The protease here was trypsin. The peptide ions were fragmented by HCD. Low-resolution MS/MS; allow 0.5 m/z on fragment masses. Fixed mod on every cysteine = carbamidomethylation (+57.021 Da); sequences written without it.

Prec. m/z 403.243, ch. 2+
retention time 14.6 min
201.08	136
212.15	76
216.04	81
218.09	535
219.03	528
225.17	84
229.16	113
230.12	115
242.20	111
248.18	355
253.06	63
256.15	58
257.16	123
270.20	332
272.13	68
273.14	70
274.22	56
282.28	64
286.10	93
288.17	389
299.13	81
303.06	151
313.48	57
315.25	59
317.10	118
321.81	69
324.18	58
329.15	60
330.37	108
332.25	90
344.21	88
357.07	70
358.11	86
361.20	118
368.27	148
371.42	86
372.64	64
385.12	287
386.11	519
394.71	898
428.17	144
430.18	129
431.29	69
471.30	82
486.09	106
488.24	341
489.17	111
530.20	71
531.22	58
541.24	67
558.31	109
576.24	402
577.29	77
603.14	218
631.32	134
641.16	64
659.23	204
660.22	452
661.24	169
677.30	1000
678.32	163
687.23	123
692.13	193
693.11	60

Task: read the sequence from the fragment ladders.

The precursor ion at m/z 403.243 carries charge 2+, so its neutral mass is 804.471 Da.

y ladder from the C-terminus, baseline water + proton = 19.018:
y2 248.18: +229.16 = possibly D + N, or K/Q + T (order not shown)
y3 361.20: +113.02 = L/I
y5 576.24: +215.04 = possibly K/Q + S, or N + T (order not shown)
y6 677.30: +101.06 = T
From the last y ion to the whole peptide (MH+): 128.18 = K/Q

b series, N-terminal end first, starting from the mass of a proton (1.007):
b2 230.12: +229.11 = possibly D + N, or K/Q + T (order not shown)
b3 317.10: +86.98 = S
b5 558.31: +241.21 = possibly K/Q + L/I (order not shown)
b6 659.23: +100.92 = T
MH+ - H2O - last b ion: 128.24 = K/Q

b 317.10 plus y 361.20 differs from the neutral mass plus two protons by 128.19 = K/Q

For the matched peptide, KTSQITK, the calculated mass is 804.471 Da. Caveat: nothing in these steps tells L from I or K from Q.

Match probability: 0.99
Assignments: 212.15 (b2-H2O), 230.12 (b2), 248.18 (y2), 299.13 (b3-H2O), 317.10 (b3), 361.20 (y3), 428.17 (b4-NH3), 541.24 (b5-NH3), 558.31 (b5), 576.24 (y5), 577.29 (y5 isotope), 641.16 (b6-H2O), 659.23 (b6), 677.30 (y6), 678.32 (y6 isotope)